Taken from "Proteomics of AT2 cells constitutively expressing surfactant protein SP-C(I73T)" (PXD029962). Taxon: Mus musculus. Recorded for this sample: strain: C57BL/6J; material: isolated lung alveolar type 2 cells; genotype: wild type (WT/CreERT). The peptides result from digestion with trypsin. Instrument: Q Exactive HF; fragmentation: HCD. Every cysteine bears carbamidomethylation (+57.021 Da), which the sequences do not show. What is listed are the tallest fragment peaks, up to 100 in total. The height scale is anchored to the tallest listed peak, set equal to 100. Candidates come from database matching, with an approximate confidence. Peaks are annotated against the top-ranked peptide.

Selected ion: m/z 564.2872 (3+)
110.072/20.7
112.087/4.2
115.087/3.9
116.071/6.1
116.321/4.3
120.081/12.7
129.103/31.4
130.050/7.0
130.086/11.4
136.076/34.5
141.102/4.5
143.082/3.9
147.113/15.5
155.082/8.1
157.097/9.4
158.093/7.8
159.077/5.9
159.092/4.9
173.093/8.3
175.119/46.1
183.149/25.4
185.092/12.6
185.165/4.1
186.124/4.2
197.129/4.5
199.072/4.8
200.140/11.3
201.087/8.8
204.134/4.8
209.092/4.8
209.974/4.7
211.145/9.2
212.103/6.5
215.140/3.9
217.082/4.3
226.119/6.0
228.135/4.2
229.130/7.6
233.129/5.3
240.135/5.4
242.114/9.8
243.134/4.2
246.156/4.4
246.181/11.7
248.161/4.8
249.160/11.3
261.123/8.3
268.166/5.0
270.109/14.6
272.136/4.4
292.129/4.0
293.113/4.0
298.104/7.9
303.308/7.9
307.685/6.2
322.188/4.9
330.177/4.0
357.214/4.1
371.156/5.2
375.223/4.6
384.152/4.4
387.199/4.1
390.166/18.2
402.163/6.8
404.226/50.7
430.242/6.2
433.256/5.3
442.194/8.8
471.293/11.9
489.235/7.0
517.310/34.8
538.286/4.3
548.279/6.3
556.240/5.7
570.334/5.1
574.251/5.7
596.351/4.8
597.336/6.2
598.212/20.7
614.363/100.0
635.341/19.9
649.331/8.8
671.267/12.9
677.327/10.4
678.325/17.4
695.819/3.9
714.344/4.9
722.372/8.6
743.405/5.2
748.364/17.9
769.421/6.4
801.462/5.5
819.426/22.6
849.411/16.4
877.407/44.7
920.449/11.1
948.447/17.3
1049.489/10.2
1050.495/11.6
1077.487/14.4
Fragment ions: imm R-NH3 (112.087), imm Y (136.076), int TA-H2O (155.082), y1-NH3 (158.093), int GT (159.077), int TA (173.093), y1 (175.119), int PL-CO (183.149), int EA (201.087), int PL (211.145), y2-NH3 (229.130), y2 (246.156), a2 (249.160), int PLG (268.166), int RD (272.136), y6++ (307.685), y3-NH3 (330.177), y4-NH3 (387.199), y4 (404.226), b3 (433.256), y5 (517.310), b4 (548.279), y6-H2O (596.351), y6-NH3 (597.336), y6 (614.363), a5 (649.331), b5 (677.327), b13-H2O++ (714.344), y7 (743.405), b6 (748.364), a7 (849.411), b7 (877.407), a8 (920.449), b8 (948.447), a9 (1049.489), a9 13C (1050.495), b9 (1077.487)
Proposed peptide: YLRDEAEAEPLGTAR 0.99
Formula: C72H115N21O26; Mass error: +4.5 ppm; Bond coverage: 11 of 14; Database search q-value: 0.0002; Protein match: Polyprenol dehydrogenase (Dhrsx, Q8VBZ0); Order not fixed by the main ion series: Y1-R3, G12-T13